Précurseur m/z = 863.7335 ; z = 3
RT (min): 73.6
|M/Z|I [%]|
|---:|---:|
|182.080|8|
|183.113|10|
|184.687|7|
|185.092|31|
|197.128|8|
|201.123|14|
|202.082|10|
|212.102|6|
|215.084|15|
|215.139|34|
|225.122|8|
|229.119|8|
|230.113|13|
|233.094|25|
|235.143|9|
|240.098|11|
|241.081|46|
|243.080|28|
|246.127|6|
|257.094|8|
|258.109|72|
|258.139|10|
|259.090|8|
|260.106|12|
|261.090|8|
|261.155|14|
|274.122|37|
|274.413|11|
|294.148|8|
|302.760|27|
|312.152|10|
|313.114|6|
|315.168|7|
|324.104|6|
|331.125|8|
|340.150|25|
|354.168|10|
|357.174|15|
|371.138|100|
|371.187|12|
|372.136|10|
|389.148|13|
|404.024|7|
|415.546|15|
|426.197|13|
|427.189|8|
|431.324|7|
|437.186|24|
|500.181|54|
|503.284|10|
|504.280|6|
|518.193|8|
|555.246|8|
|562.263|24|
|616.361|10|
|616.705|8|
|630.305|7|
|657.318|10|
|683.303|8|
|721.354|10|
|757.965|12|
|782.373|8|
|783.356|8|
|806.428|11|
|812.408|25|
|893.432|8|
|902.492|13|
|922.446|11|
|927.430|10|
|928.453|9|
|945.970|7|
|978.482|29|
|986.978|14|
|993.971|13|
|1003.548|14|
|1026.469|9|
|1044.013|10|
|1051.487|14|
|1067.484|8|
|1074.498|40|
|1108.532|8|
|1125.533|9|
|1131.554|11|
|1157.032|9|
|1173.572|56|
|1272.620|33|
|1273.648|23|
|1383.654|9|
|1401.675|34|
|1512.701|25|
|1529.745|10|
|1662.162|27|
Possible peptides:
1) EMQEVESNLQEVVFDHLHATAY 99%
Molecular formula: C113H169N29O39S | Precursor mass error: -2.6 ppm | Backbone bonds with an ion: 15 of 21 | Species: Drosophila melanogaster | Precursor neutral mass: 2588.179 Da | Termini: one end was not made by the enzyme
Fragment annotation: 182.08 y1, 233.09 a2, 243.08 b2-H2O, 261.09 b2, 313.11 internal-ESN-H2O, 315.17 internal-SNL, 331.13 internal-ESN, 354.17 y3, 357.17 internal-QEV, 371.14 b3-H2O, 389.15 b3, 500.18 b4-H2O, 518.19 b4, 562.26 y5, 812.41 y7, 922.45 y16++, 927.43 y8, 986.98 y17++, 1074.50 y9, 1173.57 y10, 1272.62 y11, 1383.65 y12-H2O, 1401.68 y12, 1512.70 y13-NH3, 1529.75 y13

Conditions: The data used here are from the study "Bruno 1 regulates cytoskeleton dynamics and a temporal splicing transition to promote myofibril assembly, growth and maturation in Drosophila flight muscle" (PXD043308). The sample was prepared from Drosophila melanogaster. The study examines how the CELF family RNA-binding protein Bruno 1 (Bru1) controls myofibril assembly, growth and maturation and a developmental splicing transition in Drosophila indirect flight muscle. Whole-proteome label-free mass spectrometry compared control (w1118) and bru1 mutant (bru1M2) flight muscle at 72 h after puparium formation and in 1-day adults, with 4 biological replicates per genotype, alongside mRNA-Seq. The proteins underwent trypsin digestion. Instrument: Q Exactive HF (fragmentation by HCD).